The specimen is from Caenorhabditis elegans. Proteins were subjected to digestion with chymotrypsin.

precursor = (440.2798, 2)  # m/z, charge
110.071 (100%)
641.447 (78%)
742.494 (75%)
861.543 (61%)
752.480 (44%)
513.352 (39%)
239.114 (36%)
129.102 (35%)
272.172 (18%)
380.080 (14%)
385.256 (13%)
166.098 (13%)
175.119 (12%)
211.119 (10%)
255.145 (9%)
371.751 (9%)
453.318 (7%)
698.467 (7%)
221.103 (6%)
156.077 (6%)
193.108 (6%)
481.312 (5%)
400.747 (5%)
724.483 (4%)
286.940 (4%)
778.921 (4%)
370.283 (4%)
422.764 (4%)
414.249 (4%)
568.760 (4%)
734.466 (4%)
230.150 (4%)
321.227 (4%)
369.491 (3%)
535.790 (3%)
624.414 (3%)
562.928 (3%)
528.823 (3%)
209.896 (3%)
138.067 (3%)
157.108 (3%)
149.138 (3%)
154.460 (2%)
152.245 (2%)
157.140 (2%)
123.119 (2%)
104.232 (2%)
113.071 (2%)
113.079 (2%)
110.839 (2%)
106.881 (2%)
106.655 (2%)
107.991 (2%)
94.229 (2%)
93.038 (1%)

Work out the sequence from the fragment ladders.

A neutral mass of 878.545 Da follows from the precursor at m/z 440.2798 with charge 2+.

y ladder as read from the C-terminus, with water plus a proton (19.018) as the base:
y1 175.119: +156.101 = R
y2 272.172: +97.053 = P
y3 385.256: +113.084 = L/I
y4 513.352: +128.096 = K
y5 641.447: +128.095 = K
y6 742.494: +101.047 = T
End of the y ladder to MH+: 137.06 = H

This spectrum was matched to HTKKLPR, which has a computed mass of 878.545 Da. Note that the steps do not separate L from I.

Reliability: very strong, 99%
Fragment ions: immonium H at 110.07; y(1)-H2O at 157.11; y(1) at 175.12; a(2) at 211.12; b(2)-H2O at 221.10; int. TK at 230.15; b(2) at 239.11; y(2)-NH3 at 255.15; y(2) at 272.17; y(5) 2+ at 321.23; int. KKL at 370.28; y(6) 2+ at 371.75; y(3) at 385.26; y(4) at 513.35; y(5)-NH3 at 624.41; y(5) at 641.45; y(6)-H2O at 724.48; y(6) at 742.49